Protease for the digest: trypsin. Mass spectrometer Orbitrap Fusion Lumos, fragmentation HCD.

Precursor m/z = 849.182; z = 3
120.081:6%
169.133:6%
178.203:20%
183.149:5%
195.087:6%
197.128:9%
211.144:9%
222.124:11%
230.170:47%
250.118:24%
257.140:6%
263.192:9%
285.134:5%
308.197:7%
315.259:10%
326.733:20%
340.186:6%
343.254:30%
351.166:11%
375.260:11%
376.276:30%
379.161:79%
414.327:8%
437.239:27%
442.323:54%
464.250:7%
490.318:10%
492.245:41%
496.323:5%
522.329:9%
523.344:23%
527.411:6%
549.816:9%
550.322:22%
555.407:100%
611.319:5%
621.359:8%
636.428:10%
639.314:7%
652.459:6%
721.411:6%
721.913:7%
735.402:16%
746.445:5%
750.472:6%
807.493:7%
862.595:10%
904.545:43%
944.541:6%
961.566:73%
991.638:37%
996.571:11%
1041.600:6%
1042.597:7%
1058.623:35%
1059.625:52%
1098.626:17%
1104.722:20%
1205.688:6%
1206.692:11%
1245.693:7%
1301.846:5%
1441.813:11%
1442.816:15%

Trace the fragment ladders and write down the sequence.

Precursor m/z = 849.182, charge = 3+, neutral mass = 2544.524 Da.

y series, read from the C-terminus, starting from water plus a proton (19.018):
y1 376.276: +357.258 = K(+229.16)
y2 523.344: +147.068 = F
y3 636.428: +113.084 = L/I
y4 750.472: +114.044 = N
y5 807.493: +57.021 = G
y6 904.545: +97.052 = P
y7 961.566: +57.021 = G
y8 1098.626: +137.060 = H
y9 1245.693: +147.067 = F
y11 1441.813: +196.120 = a mass that would fit P + V
Last y -> MH+ (whole peptide): 1103.72 = a stretch of undetermined residues

b series, N-terminal end first, starting from the mass of a proton (1.007):
b1 343.254: +342.247 = L/I with the terminal +229.16
b2 442.323: +99.069 = V
b3 555.407: +113.084 = L/I
b4 652.459: +97.052 = P
b6 862.595: +210.136 = a mass that would fit L/I + P
b7 991.638: +129.043 = E
b8 1104.722: +113.084 = L/I

Partial sequence: [TMT6plex]-LVLP[210.136]EL[196.120]FHGPGNLFK[TMT6plex]. I and L are not distinguished.

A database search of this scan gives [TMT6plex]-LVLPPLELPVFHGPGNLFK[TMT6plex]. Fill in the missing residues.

PL weighs 210.137, for the gap of 210.136.
PV weighs 196.121, for the gap of 196.120.
The peptide's calculated mass is 2544.524 Da.

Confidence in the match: 99%
Peak assignments:
555.407 b3+
961.566 y7+
442.323 b2+
230.170 tag ion
904.545 y6+
991.638 b7+
343.254 b1+
376.276 y1+
437.239 internal PPLE
523.344 y2+
550.322 internal PPLEL
1104.722 b8+
1098.626 y8+
1442.816 y11+ M+1
1441.813 y11+
315.259 a1+
636.428 y3+
862.595 b6+
549.816 y8++
211.144 internal LP
197.128 internal PV
414.327 a2+
1245.693 y9+
807.493 y5+
721.913 y11++ M+1
308.197 internal LPP
340.186 internal PLE
944.541 y7-NH3+
721.411 y11++
527.411 a3+
195.087 internal HG
652.459 b4+
257.140 internal FH-CO
169.133 internal PV-CO
750.472 y4+
120.081 imm(F)
285.134 internal FH
183.149 internal LP-CO